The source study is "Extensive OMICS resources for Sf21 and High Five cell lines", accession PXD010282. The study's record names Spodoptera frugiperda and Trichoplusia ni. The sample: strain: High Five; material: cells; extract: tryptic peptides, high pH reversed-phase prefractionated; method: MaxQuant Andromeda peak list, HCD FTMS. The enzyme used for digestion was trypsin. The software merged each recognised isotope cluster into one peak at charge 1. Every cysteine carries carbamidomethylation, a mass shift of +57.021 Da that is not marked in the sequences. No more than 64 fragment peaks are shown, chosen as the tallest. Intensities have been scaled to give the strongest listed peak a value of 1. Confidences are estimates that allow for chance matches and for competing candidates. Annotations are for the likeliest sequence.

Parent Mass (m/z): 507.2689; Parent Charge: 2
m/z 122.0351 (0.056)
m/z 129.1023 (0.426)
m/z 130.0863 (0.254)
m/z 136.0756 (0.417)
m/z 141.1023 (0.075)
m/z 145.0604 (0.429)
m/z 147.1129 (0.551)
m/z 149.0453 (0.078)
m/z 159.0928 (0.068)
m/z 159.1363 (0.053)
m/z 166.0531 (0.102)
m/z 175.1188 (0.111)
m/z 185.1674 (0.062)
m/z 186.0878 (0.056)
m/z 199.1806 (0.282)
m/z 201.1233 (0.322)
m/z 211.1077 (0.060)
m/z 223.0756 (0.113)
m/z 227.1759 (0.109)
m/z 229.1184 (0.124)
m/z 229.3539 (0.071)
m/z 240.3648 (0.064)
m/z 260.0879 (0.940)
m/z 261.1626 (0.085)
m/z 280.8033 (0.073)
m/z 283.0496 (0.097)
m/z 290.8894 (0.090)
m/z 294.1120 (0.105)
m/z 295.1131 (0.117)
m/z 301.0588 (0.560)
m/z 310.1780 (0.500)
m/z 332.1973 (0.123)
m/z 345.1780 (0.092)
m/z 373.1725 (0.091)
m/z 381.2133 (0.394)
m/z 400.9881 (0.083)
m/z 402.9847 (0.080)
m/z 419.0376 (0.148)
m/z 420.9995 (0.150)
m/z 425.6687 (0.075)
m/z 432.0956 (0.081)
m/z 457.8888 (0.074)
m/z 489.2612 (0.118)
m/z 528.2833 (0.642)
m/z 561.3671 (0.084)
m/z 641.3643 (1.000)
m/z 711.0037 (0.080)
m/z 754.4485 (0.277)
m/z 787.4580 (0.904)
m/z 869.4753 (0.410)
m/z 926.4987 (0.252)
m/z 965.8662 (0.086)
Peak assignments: y1 +K = 147.1129, y2 +Y = 310.1780, y3 +A = 381.2133, y4 +F = 528.2833, y5 +I = 641.3643, y6 +I = 754.4485, y7 +D = 869.4753, y8 +G = 926.4987, b2 +SG = 145.0604, b3 +D = 260.0879, b4 +I = 373.1725, y1-18 = 129.1023, y1-17 = 130.0863, a4 = 345.1780, int II-28 = 199.1806, int DI-28 = 201.1233, int II = 227.1759, int DI = 229.1184, int IFA = 332.1973, Imm-Y = 136.0756
Best match: SGDIIFAYK (99%)
PTMs: none
Chemical formula: C48H72N10O14
Matched intensity: 65%
Bonds covered: 8 of 8
Species: Trichoplusia ni